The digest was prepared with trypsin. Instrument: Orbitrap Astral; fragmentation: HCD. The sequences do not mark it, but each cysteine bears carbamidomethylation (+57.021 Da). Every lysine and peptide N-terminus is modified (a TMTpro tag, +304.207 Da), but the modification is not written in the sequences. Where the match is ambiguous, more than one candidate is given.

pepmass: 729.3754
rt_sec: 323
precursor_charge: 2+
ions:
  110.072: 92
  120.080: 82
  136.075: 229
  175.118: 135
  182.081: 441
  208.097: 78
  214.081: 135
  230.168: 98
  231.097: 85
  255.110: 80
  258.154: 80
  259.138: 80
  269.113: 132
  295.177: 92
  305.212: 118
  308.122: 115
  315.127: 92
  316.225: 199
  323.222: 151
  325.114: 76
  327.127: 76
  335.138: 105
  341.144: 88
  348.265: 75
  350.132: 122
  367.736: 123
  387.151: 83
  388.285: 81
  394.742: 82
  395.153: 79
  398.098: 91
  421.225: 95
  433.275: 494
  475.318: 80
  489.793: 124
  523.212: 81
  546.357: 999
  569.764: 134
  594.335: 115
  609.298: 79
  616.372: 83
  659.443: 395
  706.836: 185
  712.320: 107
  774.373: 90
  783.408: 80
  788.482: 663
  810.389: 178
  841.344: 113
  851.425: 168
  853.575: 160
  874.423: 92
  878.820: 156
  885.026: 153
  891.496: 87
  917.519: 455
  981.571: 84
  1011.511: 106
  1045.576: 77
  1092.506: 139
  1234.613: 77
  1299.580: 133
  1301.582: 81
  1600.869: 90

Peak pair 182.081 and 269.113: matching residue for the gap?
The observed gap, 87.032, agrees with the residue mass of serine (S), 87.032.

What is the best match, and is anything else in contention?
1. QIIEEQSGSY, very high, 99%

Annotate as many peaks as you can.
imm(Y): 136.08
y1: 182.08
y2: 269.11
whole tag: 305.21
y3-H2O: 308.12
EEQ internal: 387.15
y4-H2O: 395.15
b1: 433.28
y5-H2O: 523.21
b2: 546.36
b3: 659.44
b4: 788.48
b5: 917.52
b6: 1045.58